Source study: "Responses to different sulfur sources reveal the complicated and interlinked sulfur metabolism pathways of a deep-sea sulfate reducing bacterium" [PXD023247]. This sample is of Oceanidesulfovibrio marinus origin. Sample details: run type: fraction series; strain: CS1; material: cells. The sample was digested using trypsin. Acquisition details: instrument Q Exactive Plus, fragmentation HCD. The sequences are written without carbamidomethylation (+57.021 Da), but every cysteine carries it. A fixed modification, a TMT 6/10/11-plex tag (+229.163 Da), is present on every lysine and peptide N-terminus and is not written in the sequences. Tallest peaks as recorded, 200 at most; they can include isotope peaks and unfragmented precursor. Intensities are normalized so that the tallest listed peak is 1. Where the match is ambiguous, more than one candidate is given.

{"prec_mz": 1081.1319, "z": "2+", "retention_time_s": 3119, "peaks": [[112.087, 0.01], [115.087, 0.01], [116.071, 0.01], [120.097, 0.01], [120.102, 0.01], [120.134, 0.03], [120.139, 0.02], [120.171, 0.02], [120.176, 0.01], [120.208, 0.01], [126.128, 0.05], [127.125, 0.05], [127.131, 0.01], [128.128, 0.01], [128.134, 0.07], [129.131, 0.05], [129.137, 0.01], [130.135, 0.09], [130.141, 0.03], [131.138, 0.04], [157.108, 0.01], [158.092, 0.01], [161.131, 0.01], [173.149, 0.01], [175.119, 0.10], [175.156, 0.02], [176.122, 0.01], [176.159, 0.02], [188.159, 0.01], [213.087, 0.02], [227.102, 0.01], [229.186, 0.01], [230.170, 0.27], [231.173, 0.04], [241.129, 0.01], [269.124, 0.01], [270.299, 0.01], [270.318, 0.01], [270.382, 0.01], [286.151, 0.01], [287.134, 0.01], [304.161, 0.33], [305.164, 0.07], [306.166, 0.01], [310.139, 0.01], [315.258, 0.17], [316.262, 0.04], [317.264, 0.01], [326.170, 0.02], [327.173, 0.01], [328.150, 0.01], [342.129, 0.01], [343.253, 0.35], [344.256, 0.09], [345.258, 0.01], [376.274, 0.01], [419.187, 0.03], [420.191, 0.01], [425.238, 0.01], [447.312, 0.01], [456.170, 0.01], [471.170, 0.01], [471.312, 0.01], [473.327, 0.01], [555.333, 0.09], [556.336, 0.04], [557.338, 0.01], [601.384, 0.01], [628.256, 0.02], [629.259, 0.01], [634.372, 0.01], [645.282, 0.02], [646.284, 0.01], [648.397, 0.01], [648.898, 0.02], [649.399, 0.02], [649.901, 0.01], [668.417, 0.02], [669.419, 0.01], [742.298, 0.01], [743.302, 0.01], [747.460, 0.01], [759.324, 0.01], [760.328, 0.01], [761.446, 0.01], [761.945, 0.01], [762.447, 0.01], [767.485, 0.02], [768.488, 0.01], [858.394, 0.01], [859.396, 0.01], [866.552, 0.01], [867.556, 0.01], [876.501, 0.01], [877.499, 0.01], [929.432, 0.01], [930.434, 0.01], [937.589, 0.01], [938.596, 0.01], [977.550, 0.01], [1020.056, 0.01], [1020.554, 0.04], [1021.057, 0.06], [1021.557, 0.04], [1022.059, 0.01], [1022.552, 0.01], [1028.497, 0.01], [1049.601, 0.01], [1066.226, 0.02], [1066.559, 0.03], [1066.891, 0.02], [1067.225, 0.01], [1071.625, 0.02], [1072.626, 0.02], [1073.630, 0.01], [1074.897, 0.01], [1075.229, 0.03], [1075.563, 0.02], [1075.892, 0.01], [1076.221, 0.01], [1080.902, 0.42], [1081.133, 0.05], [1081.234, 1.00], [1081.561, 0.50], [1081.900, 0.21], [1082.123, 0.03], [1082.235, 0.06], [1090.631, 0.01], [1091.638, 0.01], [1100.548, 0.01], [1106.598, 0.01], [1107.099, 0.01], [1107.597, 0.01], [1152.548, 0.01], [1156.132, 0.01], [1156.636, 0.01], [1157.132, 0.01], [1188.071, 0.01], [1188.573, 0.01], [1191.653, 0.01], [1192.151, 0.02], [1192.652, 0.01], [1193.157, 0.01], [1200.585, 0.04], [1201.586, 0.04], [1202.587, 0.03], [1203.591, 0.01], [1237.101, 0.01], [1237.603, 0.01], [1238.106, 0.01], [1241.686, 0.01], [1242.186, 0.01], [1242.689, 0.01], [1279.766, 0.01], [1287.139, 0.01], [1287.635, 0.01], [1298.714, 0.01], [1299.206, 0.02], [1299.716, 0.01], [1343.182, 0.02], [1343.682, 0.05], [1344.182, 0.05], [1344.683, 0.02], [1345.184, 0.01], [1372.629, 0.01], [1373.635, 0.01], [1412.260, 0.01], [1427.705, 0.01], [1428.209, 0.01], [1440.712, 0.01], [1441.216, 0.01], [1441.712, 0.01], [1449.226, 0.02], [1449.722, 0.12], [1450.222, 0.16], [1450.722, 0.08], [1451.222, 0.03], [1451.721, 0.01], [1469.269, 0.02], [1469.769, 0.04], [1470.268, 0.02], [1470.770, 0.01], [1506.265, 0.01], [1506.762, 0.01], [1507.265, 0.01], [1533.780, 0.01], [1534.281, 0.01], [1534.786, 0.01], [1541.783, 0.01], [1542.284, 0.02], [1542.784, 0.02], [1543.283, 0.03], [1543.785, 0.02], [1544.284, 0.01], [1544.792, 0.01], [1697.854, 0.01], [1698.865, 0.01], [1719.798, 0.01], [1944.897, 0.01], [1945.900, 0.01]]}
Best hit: AGIYLETIPVEEAVAK [0.90]
Chemical formula: C94[13C]8H167N19[15N]2O29
Calculated mass: 2160.2448 Da
Mass error: +2.1 ppm
Explained intensity: 13%
Bonds covered: 8 of 15
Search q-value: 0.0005
Observed mass: 2160.249 Da
Peak labels: 230.170 whole tag, 130.135 reporter ion, 128.134 reporter ion, 1081.133 p++, 126.128 reporter ion, 127.125 reporter ion, 129.131 reporter ion, 131.138 reporter ion, 231.173 whole tag M+1, 130.141 reporter ion, 1071.625 y8, 1072.626 y8 M+1, 376.274 y1, 471.312 b3, 447.312 y2, 977.550 b7, 1090.631 b8, 634.372 b4, 747.460 b5, 129.137 reporter ion, 128.128 reporter ion, 876.501 b6, 127.131 reporter ion, 1091.638 b8 M+1, 1073.630 y8 M+2, 877.499 b6 M+1
Probable co-eluting peptide: LPDLVVATTRPETMLGDTAVAVNPEDER (3+), giving 175.119 y1, 304.161 y2, 419.187 y3, 555.333 b3, 645.282 y5, 668.417 b4, 759.324 y6, 767.485 b5, 858.394 y7, 866.552 b6, 929.432 y8, 937.589 b7, 1028.497 y9, 1200.585 y11, 1372.629 y13